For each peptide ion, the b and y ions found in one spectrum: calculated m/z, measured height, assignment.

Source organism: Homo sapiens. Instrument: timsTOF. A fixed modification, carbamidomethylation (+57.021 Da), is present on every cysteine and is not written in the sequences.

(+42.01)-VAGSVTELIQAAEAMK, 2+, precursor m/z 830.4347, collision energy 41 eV
270.145	100	b3
357.177	38	b4
456.245	99	b5
478.233	68	y4
549.270	60	y5
620.307	73	y6
686.336	57	b7
748.366	44	y7
799.420	54	b8
861.450	76	y8
912.504	72	b9
974.534	48	y9
1103.577	62	y10
1204.624	76	y11

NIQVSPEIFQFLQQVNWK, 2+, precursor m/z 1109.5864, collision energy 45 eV
333.192	70	y2
356.193	100	b3
447.235	48	y3
455.261	47	b4
542.293	51	b5
674.362	57	y5
768.389	28	b7
802.421	35	y6
881.473	41	b8
915.505	41	y7
1028.541	22	b9
1062.573	36	y8
1156.600	42	b10
1190.632	25	y9
1303.668	17	b11
1337.700	31	y10
1416.752	51	b12
1450.784	32	y11

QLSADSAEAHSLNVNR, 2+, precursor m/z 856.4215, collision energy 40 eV
702.389	79	y6
839.448	47	y7
910.485	38	y8
1110.565	100	y10
1312.624	37	y12

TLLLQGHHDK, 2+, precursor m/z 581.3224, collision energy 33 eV
215.139	64	b2
328.223	72	b3
399.199	39	y3
536.258	18	y4
593.279	100	y5
721.338	68	y6
763.446	36	b7
834.422	88	y7
900.505	26	b8
947.506	99	y8
1060.590	27	y9

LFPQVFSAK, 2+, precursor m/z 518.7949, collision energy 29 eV
261.160	10	b2
305.182	16	y3
452.250	25	y4
551.319	14	y5
679.377	49	y6
776.430	100	y7
923.499	12	y8

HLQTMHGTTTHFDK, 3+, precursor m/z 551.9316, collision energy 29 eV
251.150	53	b2
262.140	27	y2
374.682	77	b6^2+
374.685	78	y6^2+
379.209	49	b3
403.192	31	b7^2+
409.208	70	y3
453.716	20	b8^2+
453.719	42	y8^2+
480.257	57	b4
504.240	24	b9^2+
522.249	80	y9^2+
546.267	100	y4
554.764	36	b10^2+
587.769	25	y10^2+
611.297	96	b5
623.293	29	b11^2+
638.293	17	y11^2+
647.315	20	y5
696.828	19	b12^2+
702.322	19	y12^2+
748.356	44	b6
748.362	45	y6
754.341	48	b13^2+
758.864	58	y13^2+
805.377	14	b7
849.410	35	y7
906.425	80	b8
906.432	89	y8
1007.473	11	b9
1043.490	19	y9
1108.520	36	b10
1174.531	7	y10
1245.579	10	b11
1275.579	11	y11

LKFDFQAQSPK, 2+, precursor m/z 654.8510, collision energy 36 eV
242.186	54	b2
244.166	100	y2
331.198	24	y3
389.255	19	b3
459.256	25	y4
504.282	29	b4
530.293	19	y5
651.350	26	b5
658.352	29	y6
779.409	21	b6
805.420	35	y7
850.446	16	b7
920.447	44	y8
978.504	15	b8
1065.536	25	b9
1067.516	52	y9

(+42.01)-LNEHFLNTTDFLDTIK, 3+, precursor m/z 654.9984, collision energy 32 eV
270.145	51	b2
361.245	28	y3
455.725	87	b7^2+
476.271	18	y4
506.248	47	b8^2+
527.277	44	y9^2+
536.246	54	b4
589.356	44	y5
614.286	42	b10^2+
683.315	77	b5
714.374	26	y12^2+
736.424	12	y6
796.399	27	b6
847.425	25	y14^2+
851.451	100	y7
910.442	21	b7
952.499	20	y8
1011.489	24	b8
1053.546	8	y9
1167.589	18	y10
1227.564	31	b10

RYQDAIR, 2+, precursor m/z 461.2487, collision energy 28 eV
320.172	18	b2
359.240	71	y3
448.230	30	b3
474.267	51	y4
563.257	100	b4
602.326	12	y5
634.294	68	b5
747.378	24	b6
765.389	30	y6

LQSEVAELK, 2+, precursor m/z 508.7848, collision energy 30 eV
242.150	9	b2
260.197	10	y2
329.182	2	b3
389.239	6	y3
458.225	1	b4
460.277	20	y4
557.293	4	b5
559.345	16	y5
628.330	2	b6
688.388	5	y6
757.373	2	b7
775.420	100	y7
870.457	2	b8
903.478	11	y8

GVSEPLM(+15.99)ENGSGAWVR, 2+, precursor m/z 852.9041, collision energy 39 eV
373.172	44	b4
460.267	47	y3
470.225	25	b5
583.309	26	b6
588.325	100	y5
730.344	25	b7
732.379	56	y7
846.422	19	y8
859.387	30	b8
975.464	61	y9
1030.451	50	b10
1122.500	43	y10
1235.584	25	y11
1245.542	16	b13
1332.636	33	y12
1431.621	27	b14

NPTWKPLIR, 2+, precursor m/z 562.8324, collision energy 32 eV
212.103	11	b2
313.151	14	b3
401.287	13	y3
498.340	100	y4
499.230	13	b4
626.435	67	y5
627.325	5	b5
724.378	10	b6
812.514	22	y6
837.462	6	b7
913.562	18	y7
950.546	7	b8
1010.615	7	y8

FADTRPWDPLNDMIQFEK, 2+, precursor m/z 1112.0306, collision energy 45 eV
276.155	100	y2
423.224	54	y3
551.282	87	y4
591.289	50	b5
664.366	37	y5
874.421	54	b7
989.448	40	b8
1234.614	59	y10
1559.695	40	b13

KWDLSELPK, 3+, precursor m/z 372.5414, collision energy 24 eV
244.166	100	y2
357.250	56	y3
430.208	82	b3
486.292	73	y4
543.293	56	b4
573.324	75	y5
759.367	74	b6
872.451	72	b7